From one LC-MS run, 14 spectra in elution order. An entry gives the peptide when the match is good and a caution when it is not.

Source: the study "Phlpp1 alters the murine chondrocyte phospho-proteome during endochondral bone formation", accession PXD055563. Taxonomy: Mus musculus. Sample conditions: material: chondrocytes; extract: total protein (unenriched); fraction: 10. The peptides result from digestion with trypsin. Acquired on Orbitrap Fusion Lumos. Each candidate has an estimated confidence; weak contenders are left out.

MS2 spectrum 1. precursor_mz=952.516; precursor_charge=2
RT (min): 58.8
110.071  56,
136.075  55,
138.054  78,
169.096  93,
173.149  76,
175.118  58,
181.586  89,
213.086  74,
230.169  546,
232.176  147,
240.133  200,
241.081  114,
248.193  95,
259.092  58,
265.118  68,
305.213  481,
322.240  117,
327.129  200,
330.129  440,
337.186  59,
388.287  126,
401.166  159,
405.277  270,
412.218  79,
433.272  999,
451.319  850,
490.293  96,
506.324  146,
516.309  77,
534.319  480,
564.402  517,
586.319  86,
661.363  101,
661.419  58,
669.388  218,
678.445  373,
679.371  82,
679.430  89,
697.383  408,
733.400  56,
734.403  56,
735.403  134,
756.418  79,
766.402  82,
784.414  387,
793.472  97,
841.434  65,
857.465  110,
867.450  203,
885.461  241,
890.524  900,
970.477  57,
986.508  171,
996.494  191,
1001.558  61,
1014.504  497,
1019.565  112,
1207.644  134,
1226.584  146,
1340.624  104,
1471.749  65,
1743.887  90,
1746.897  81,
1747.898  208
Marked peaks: imm(Y) = 136.08; int(PN[+0.9840]) = 213.09; int(TY) = 265.12; intact tag = 305.21; int(PN[+0.9840]N) = 327.13; a1 = 405.28; b1 = 433.27; y1 = 451.32; a2 = 506.32; b2-18 = 516.31; b2 = 534.32; y2 = 564.40; y3-17 = 661.42; a3 = 669.39; y3 = 678.45; b3-18 = 679.37; b3 = 697.38; a4 = 756.42; b4-18 = 766.40; b4 = 784.41; y4 = 793.47; a5 = 857.47; b5-18 = 867.45; b5 = 885.46; y5 = 890.52; a6 = 986.51; b6-18 = 996.49; y6-18 = 1001.56; b6 = 1014.50; y6 = 1019.57; y8 = 1207.64; b8 = 1226.58; b9 = 1340.62; y10 = 1471.75
Match: [+304.2071]-QTYSTEPN[+0.9840]NLK[+304.2071], probability 99%

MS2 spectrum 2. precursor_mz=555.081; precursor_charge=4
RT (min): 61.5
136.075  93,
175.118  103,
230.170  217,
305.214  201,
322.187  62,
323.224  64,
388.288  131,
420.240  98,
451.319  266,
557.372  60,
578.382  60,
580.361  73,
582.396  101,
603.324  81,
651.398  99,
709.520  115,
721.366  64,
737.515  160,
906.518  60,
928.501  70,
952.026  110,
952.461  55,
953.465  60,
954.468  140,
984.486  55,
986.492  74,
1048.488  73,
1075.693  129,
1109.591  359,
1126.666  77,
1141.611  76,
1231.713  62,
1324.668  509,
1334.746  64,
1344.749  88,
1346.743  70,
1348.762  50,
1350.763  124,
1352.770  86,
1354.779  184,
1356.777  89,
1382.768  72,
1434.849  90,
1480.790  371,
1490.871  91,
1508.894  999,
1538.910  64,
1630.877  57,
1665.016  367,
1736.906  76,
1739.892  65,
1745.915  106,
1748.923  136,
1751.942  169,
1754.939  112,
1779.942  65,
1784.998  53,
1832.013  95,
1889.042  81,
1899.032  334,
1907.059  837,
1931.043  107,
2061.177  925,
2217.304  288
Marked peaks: no assignments
Match: none found

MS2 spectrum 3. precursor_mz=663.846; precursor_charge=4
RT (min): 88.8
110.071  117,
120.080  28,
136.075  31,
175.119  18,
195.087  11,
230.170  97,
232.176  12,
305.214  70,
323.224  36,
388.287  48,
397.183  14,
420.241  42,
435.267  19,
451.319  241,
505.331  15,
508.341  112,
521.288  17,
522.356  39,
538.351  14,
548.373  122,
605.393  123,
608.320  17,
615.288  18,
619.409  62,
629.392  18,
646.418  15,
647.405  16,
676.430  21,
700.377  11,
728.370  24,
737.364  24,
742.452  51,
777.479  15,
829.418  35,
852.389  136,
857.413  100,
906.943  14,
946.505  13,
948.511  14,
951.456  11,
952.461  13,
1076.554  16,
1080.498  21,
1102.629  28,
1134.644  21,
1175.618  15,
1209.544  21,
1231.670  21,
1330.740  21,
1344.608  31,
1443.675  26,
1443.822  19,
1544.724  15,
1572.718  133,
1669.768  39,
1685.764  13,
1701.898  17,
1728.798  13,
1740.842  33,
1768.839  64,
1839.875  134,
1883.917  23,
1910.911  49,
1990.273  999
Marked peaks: imm(H) = 110.07; intact tag = 305.21; b1 = 420.24; y1 = 451.32; b2 = 521.29; y2 = 548.37; y3 = 605.39; b3 = 608.32; b4 = 737.36; y4 = 742.45; b5 = 852.39; b6 = 951.46; b6+i = 952.46; b7 = 1080.50; b8 = 1209.54; y9 = 1231.67; y10 = 1330.74; y11 = 1443.82; a11 = 1544.72; b11 = 1572.72; b12 = 1669.77; y13 = 1701.90; a13 = 1740.84; b13 = 1768.84; b14 = 1839.88; b15 = 1910.91
Match: [+304.2071]-DTSEDVEELVEPVAAHGPK[+304.2071] and a sodium ion in place of a proton (+21.982 Da), position not fixed by the fragments, probability 90%

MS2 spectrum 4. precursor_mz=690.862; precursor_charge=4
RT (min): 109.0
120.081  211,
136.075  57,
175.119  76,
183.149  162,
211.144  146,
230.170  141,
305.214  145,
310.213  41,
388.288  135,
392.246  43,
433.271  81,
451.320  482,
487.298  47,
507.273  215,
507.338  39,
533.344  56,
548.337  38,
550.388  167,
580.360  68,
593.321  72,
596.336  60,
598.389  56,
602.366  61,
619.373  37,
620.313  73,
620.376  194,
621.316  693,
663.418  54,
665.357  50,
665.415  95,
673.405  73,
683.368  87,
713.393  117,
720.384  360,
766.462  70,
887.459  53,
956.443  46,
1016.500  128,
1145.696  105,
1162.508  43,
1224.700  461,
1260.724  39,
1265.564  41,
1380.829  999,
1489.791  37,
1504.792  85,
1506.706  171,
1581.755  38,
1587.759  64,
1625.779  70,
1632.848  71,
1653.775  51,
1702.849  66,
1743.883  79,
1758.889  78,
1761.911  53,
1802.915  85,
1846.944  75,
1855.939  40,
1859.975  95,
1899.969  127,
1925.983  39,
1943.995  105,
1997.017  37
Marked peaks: imm(F) = 120.08; intact tag = 305.21; b1 = 392.25; y1 = 451.32; b2 = 507.27; y2 = 550.39; a3 = 593.32; b3 = 621.32; y3 = 665.42; b4 = 720.38; y4 = 766.46; b9 = 1265.56; b11 = 1506.71; a12 = 1625.78; b12 = 1653.78; y13 = 1846.94; y14-18 = 1925.98; y14 = 1944.00
Match: [+304.2071]-SDNVPPPTDLQFVELTDVK[+304.2071] plus a calcium ion in place of two protons (+37.947 Da), site not determined, probability 90%

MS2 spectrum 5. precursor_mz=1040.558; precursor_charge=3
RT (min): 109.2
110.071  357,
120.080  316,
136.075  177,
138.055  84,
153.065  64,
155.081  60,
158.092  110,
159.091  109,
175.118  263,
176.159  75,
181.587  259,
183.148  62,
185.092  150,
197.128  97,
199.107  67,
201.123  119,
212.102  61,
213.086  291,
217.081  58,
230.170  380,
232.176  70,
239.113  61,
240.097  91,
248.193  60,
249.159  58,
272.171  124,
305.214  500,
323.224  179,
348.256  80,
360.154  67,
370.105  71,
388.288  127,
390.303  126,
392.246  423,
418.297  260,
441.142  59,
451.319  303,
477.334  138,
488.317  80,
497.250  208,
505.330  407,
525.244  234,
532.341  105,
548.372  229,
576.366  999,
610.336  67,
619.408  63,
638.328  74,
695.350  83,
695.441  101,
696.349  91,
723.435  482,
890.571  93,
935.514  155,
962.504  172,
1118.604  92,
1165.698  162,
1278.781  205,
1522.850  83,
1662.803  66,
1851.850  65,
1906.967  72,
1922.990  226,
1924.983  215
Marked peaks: imm(F) = 120.08; y1-17 = 158.09; y1 = 175.12; y2 = 272.17; intact tag = 305.21; int(FPD) = 360.15; b1 = 392.25; a2 = 477.33; b2 = 505.33; a3 = 548.37; b3 = 576.37; int(SVK[+304.2071]) = 619.41; a4 = 695.44; b4 = 723.44; y5 = 890.57; b6 = 935.51; y7 = 1165.70; y8 = 1278.78; y10 = 1522.85
Match: [+304.2071]-SLAFPDLSEGSSTEDLFQSVK[+304.2071]PR isolated at M+1, probability 99%

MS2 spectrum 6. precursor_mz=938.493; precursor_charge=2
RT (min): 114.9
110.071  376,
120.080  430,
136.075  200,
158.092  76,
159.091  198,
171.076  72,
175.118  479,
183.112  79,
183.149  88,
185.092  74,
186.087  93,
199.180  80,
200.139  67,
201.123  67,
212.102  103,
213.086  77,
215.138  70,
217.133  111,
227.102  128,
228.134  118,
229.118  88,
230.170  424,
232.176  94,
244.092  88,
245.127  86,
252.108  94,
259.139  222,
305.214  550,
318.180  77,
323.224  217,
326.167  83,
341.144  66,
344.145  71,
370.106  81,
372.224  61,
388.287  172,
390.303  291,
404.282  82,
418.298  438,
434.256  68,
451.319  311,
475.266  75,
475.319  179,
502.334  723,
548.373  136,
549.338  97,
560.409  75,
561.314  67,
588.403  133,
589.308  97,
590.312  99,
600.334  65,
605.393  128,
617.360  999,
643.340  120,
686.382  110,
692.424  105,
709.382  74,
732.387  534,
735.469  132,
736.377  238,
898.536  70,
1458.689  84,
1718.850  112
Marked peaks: imm(F) = 120.08; imm(Y) = 136.08; y1-17 = 158.09; y1 = 175.12; int(DL-28) = 201.12; int(IT) = 215.14; int(DL) = 229.12; y2-17 = 259.14; intact tag = 305.21; int(GLF) = 318.18; int(N[+0.9840]DL) = 344.15; y3-17 = 372.22; a1 = 390.30; b1 = 418.30; b2 = 475.32; y4 = 502.33; a3 = 560.41; b3 = 588.40; y5-17 = 600.33; y5 = 617.36; y6 = 732.39; b4 = 735.47; b5 = 898.54; y12 = 1458.69
Match: [+304.2071]-IGLFYMDN[+0.9840]DLITR, probability 99%

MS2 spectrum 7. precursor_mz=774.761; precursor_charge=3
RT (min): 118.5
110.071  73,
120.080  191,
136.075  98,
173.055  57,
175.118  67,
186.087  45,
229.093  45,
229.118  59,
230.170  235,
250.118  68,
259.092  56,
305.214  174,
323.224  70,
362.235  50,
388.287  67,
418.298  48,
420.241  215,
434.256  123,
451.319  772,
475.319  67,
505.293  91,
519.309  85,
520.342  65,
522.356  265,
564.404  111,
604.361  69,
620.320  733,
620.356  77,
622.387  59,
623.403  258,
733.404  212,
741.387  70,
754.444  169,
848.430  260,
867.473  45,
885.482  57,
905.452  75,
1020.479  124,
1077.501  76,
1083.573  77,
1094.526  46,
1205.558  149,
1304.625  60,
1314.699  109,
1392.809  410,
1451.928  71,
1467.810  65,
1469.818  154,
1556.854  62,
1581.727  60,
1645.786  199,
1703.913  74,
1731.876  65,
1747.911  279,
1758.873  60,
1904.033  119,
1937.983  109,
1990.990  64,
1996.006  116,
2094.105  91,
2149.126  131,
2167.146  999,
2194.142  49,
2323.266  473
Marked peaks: imm(F) = 120.08; intact tag = 305.21; b1 = 420.24; y1 = 451.32; b2 = 519.31; y2 = 564.40; b3 = 620.36; b12 = 1645.79; b13 = 1758.87
Match: [+304.2071]-DVTFSPATIEEELIK[+304.2071] and a sodium ion in place of a proton (+21.982 Da), position not fixed by the fragments, probability 40% / [+304.2071]-AVEEMNGK[+304.2071]EMSGK[+304.2071], probability 10% / anything else, probability 50%
Different peptides fit this precursor.

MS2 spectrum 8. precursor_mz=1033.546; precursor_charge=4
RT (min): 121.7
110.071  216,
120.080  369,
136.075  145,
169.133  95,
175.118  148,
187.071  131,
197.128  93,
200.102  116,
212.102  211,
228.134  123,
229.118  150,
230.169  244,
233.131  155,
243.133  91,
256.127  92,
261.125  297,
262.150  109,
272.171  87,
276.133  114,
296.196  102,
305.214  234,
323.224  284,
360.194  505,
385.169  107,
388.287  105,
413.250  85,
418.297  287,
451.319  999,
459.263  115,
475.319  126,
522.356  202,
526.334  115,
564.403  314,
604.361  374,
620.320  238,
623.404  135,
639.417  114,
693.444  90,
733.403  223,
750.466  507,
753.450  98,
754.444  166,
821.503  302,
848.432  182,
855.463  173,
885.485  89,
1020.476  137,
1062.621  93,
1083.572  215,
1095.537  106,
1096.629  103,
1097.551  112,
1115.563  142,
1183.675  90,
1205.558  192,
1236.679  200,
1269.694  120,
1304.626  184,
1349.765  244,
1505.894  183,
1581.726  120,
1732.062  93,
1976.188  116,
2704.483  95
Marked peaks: imm(F) = 120.08; b2-64 = 197.13; a2 = 233.13; b2 = 261.13; b3-64 = 296.20; intact tag = 305.21; b3 = 360.19; int(PDTA) = 385.17; y1 = 451.32; b4 = 459.26; y2 = 564.40; y3 = 693.44; y4 = 750.47; y5 = 821.50; y7 = 1096.63; b11 = 1269.69
Match: M[+15.9949]LVVLLQANRDPDTAIDDAQVELDAQALFQAGELK[+304.2071], probability 90%

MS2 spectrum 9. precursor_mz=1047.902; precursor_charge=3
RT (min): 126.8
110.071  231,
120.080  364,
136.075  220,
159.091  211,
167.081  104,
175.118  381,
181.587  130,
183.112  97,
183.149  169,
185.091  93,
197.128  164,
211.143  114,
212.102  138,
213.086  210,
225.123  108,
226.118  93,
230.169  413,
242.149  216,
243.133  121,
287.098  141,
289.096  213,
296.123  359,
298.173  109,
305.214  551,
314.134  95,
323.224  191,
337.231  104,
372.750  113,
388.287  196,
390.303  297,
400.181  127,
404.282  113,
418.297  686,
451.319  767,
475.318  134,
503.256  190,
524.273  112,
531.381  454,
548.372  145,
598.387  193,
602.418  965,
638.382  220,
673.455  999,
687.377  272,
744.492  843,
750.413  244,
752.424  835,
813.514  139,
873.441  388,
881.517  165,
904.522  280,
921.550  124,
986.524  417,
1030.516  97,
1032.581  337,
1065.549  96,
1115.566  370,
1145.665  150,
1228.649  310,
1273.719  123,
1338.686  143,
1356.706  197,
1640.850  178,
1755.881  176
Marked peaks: y1 = 175.12; int(LE-18) = 225.12; int(QL) = 242.15; int(LE) = 243.13; int(N[+0.9840]GN) = 287.10; int(C[+57.0215]Q) = 289.10; intact tag = 305.21; a1 = 390.30; int(LN[+0.9840]GN) = 400.18; b1 = 418.30; y4 = 503.26; b2 = 531.38; b3 = 602.42; b4 = 673.46; y6 = 687.38; b5 = 744.49; y8 = 873.44; b6 = 904.52; y9 = 986.52; b7 = 1032.58; y10 = 1115.57; b8 = 1145.67; y11 = 1228.65; b9 = 1273.72; y12-18 = 1338.69; y12 = 1356.71; y15 = 1640.85; y16 = 1755.88
Match: [+304.2071]-LLAAAC[+57.0215]QLQLN[+0.9840]GNLQLELGEALAQER, probability 90%

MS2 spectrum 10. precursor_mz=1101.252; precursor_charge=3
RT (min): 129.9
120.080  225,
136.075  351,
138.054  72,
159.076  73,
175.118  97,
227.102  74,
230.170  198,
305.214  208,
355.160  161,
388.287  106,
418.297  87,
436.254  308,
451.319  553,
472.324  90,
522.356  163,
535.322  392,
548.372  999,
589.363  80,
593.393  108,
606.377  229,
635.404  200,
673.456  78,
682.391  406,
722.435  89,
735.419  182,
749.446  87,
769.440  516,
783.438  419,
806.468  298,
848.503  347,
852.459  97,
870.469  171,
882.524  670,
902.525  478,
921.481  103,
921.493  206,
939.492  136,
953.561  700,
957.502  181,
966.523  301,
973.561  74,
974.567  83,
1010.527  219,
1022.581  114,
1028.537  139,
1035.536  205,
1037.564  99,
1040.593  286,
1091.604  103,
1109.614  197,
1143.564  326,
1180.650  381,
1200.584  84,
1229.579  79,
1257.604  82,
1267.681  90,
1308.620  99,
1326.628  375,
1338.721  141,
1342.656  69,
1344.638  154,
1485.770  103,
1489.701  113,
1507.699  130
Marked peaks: imm(F) = 120.08; imm(Y) = 136.08; intact tag = 305.21; y1 = 451.32; y2 = 522.36; y3 = 593.39; b3 = 606.38; y4 = 722.44; b4 = 769.44; b5 = 882.52; y6-64 = 902.53; b6 = 953.56; y6 = 966.52; y7-64 = 973.56; y7-64+i = 974.57; b7-18 = 1022.58; y7 = 1037.56; b7 = 1040.59; b8-18 = 1109.61; b9-18 = 1180.65; b10-18 = 1267.68; b11-18 = 1338.72; b12 = 1485.77
Match: [+304.2071]-TSLYLASSASAEFFADIALAPM[+15.9949]EAAK[+304.2071] isolated at M+2, probability 75% / [+304.2071]-TSLYLASSASAEFFADIALAP[+15.9949]MEAAK[+304.2071] isolated at M+2, probability 15%
Same sequence; the site is what is uncertain.

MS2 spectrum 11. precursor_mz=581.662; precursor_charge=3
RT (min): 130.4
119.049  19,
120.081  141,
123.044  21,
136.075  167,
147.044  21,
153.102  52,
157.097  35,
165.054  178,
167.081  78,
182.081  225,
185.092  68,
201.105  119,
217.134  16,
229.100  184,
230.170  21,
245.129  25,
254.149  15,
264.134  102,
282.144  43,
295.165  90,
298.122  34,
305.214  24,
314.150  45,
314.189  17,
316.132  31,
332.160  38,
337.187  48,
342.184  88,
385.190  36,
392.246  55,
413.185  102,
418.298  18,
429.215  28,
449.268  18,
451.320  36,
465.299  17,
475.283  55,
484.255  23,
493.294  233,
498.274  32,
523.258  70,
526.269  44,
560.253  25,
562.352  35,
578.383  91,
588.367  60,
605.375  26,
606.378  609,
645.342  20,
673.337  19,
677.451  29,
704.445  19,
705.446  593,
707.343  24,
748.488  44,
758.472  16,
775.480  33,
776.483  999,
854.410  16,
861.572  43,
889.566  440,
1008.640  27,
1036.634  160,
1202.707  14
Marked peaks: imm(F) = 120.08; imm(Y) = 136.08; int(PS-28) = 157.10; int(PS-18) = 167.08; y1 = 182.08; int(PS) = 185.09; int(PM-28) = 201.11; int(FP-28) = 217.13; int(PM) = 229.10; int(FP) = 245.13; int(PSP-18) = 264.13; int(PSP) = 282.14; y2 = 295.17; int(SPM-18) = 298.12; intact tag = 305.21; int(FPS-18) = 314.15; int(SPM) = 316.13; int(FPS) = 332.16; int(PML) = 342.18; b1 = 392.25; int(PSPM) = 413.19; int(FPSP) = 429.22; a2 = 465.30; b2-18 = 475.28; b2 = 493.29; y4 = 523.26; int(PSPML) = 526.27; a3 = 578.38; b3-18 = 588.37; b3 = 606.38; a4 = 677.45; b4 = 705.45; y6 = 707.34; a5 = 748.49; b5-18 = 758.47; b5 = 776.48; y7 = 854.41; a6 = 861.57; b6 = 889.57; a7 = 1008.64; b7 = 1036.63; b9-18 = 1202.71
Match: [+304.2071]-STIVAIFPSPMLY, probability 99%

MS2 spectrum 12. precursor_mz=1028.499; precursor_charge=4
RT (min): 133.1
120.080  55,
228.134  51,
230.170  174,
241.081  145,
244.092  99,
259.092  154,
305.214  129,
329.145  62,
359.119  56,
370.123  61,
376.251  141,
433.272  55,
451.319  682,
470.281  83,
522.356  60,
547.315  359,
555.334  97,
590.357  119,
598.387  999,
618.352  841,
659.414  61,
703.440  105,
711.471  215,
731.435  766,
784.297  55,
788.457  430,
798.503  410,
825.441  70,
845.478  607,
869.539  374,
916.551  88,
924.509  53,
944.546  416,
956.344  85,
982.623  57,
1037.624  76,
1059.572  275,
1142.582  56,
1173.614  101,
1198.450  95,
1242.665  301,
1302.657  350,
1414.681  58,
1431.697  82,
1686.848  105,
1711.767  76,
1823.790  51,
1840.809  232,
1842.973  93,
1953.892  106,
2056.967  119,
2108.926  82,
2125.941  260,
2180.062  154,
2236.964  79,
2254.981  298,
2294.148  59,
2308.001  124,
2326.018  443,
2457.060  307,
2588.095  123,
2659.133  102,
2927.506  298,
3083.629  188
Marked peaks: imm(F) = 120.08; int(NL) = 228.13; int(EE-18) = 241.08; int(NE) = 244.09; int(EE) = 259.09; intact tag = 305.21; int(VDN) = 329.15; int(DNE) = 359.12; b1 = 376.25; b2 = 433.27; y1 = 451.32; b3 = 547.32; a4 = 590.36; y2 = 598.39; b4 = 618.35; a5 = 703.44; y3 = 711.47; b5 = 731.44; b6 = 788.46; y4 = 798.50; b7 = 845.48; y5 = 869.54; a8 = 916.55; b8 = 944.55; y6 = 982.62; b9 = 1059.57; b10 = 1173.61; b11 = 1302.66; b12-17 = 1414.68; b12 = 1431.70; b14 = 1711.77; b15-17 = 1823.79; b15 = 1840.81; b16 = 1953.89; b18-17 = 2108.93; b18 = 2125.94; b19-18 = 2236.96; b19 = 2254.98; b20-18 = 2308.00; b20 = 2326.02; b21 = 2457.06; b22 = 2588.10; b23 = 2659.13
Match: [+304.2071]-AGNALGGVDNEEEEELGDEAMMALDQNLASLFK[+304.2071] plus a sodium ion in place of a proton (+21.982 Da), site not determined, probability 90%

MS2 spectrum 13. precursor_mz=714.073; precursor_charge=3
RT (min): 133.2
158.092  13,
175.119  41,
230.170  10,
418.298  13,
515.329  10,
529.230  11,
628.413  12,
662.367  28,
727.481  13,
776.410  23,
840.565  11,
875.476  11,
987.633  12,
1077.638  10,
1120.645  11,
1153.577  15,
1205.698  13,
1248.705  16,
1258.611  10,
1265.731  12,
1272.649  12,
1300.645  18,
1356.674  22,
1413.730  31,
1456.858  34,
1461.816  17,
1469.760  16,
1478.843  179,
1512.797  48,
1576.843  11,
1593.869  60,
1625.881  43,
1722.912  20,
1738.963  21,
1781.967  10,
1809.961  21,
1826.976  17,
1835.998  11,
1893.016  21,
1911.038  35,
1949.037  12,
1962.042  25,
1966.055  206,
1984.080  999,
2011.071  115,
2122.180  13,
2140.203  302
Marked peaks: no assignments
Match: no confident match

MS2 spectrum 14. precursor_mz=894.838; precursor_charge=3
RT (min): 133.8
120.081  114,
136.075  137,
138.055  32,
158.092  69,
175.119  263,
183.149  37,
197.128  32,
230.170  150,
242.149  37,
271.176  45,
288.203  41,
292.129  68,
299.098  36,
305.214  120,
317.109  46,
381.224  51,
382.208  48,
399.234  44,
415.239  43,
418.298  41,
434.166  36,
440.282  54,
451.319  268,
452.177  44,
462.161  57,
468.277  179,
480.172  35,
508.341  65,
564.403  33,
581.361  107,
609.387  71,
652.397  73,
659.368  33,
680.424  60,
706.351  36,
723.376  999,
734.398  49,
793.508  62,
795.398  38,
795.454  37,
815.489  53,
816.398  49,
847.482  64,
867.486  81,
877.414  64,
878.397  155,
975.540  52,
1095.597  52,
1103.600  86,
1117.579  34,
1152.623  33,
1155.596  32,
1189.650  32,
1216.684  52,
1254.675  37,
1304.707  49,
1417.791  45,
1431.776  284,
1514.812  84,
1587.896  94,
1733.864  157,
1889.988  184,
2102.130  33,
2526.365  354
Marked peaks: imm(F) = 120.08; imm(Y) = 136.08; int(GAI) = 242.15; intact tag = 305.21; a1 = 440.28; y1 = 451.32; b1 = 468.28; y2 = 508.34; b2 = 581.36; y3 = 609.39; b3 = 652.40; y4 = 680.42; y5 = 793.51; b6 = 867.49; b8 = 1095.60; b9 = 1152.62; y9 = 1304.71; y10 = 1417.79; y12 = 1587.90; b15 = 1889.99; y18 = 2102.13
Match: [+304.2071]-YLASGAIDGIINIFDIATGK[+304.2071] + a sodium ion in place of a proton (+21.982 Da) (site open), probability 90%